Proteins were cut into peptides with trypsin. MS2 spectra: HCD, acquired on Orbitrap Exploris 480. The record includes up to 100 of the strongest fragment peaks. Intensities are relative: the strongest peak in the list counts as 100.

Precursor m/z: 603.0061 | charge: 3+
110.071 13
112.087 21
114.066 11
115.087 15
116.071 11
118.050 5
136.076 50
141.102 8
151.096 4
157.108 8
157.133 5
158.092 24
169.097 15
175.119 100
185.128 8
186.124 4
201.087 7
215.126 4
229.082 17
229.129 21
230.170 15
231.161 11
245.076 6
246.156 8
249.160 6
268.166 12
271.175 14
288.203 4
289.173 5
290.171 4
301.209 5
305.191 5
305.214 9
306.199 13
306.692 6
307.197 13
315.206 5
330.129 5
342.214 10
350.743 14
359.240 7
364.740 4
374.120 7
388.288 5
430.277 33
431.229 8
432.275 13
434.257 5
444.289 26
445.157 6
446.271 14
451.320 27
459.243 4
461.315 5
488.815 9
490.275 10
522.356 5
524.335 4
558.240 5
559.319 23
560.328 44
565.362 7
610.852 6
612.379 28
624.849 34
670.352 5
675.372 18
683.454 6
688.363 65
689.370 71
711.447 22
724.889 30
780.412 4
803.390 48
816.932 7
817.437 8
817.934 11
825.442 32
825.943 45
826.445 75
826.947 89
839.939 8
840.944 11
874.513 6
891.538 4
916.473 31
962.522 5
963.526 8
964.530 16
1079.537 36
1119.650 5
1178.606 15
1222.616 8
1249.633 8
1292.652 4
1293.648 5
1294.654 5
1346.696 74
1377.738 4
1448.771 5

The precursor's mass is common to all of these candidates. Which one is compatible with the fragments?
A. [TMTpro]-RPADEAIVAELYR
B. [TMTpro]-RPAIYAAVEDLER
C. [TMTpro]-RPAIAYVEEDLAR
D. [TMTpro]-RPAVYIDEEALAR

Choice D ([TMTpro]-RPAVYIDEEALAR).

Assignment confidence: 0.99
Assignments:
112.09	immonium R-NH3
136.08	immonium Y
141.10	internal PA-CO
157.11	y1-H2O
157.13	internal AL-CO
158.09	y1-NH3
169.10	internal PA
175.12	y1
185.13	internal AL
201.09	internal EA
229.13	y2-NH3
231.16	b1 2+
245.08	internal DE
246.16	y2
268.17	internal PAV
271.18	b2-NH3 2+
305.21	intact tag
306.20	b3-H2O 2+
306.69	b3-NH3 2+
315.21	b3 2+
330.13	internal EEA
342.21	y3-NH3
359.24	y3
364.74	b4 2+
374.12	internal DEE
430.28	y4
431.23	internal PAVY
445.16	internal DEEA
446.27	b5 2+
461.32	b1
559.32	y5
560.33	b7 2+
612.38	b3-NH3
624.85	b8 2+
670.35	y6-H2O
688.36	y6
689.37	b9 2+
711.45	b4-NH3
724.89	b10 2+
803.39	y7
874.51	b5-NH3
891.54	b5
916.47	y8
1079.54	y9
1119.65	b7
1178.61	y10
1249.63	y11
1346.70	y12
1377.74	b9
1448.77	b10